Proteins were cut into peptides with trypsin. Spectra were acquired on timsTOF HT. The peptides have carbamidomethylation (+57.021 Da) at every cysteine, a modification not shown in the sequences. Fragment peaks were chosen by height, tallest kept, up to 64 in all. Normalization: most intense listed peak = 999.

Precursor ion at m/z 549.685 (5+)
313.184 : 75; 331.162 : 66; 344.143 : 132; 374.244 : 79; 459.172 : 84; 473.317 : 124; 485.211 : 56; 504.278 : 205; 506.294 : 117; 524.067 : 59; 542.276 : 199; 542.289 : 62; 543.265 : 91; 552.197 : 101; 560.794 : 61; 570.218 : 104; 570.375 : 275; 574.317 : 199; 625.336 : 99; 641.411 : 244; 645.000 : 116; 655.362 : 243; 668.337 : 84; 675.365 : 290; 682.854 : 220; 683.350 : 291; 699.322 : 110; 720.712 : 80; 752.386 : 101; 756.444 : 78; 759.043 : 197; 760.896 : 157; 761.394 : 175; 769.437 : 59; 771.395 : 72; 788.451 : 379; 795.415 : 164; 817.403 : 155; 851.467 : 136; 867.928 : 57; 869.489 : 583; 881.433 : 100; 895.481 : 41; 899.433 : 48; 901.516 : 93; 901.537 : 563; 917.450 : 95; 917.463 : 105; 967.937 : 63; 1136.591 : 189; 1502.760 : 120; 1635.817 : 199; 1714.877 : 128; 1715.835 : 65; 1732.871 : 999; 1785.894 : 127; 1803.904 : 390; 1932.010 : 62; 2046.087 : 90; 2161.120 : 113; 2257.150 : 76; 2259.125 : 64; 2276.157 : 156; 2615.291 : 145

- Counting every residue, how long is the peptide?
  25 residues in total.

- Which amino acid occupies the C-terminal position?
  Residue: arginine (R).

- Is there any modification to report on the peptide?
  The answer is no.

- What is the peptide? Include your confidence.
  1. LQDLDDIKAPDGVDIEHNDAPGLKR (confidence 0.99)

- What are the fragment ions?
  473.317 = y4; 570.375 = y5; 641.411 = y6; 756.444 = y7; 504.278 = y9^2+; 1136.591 = y10; 625.336 = y11^2+; 682.854 = y12^2+; 760.896 = y14^2+; 1635.817 = y15; 1732.871 = y16; 1803.904 = y17; 1932.010 = y18; 720.712 = y20^3+; 759.043 = y21^3+; 1502.760 = y14-H2O; 752.386 = y14-NH3^2+; 1714.877 = y16-H2O; 1715.835 = y16-NH3; 1785.894 = y17-H2O; 2257.150 = y21-H2O; 459.172 = internal DLDD; 683.350 = y12^2+ isotope; 761.394 = y14^2+ isotope

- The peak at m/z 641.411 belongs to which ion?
  The identity of the m/z 641.411 peak is y6: the last 6 residues (APGLKR), charge 1+.

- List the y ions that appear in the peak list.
  y4, y5, y6, y7, y9, y10, y11, y12, y14, y15, y16, y17, y18, y20 and y21.

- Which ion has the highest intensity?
  m/z 1732.871 = y16; the last 16 residues (PDGVDIEHNDAPGLKR), charge 1+.

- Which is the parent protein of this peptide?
  Uncharacterized protein (A0A6M4B9T0, Pseudomonas phage), residues 582 to 606.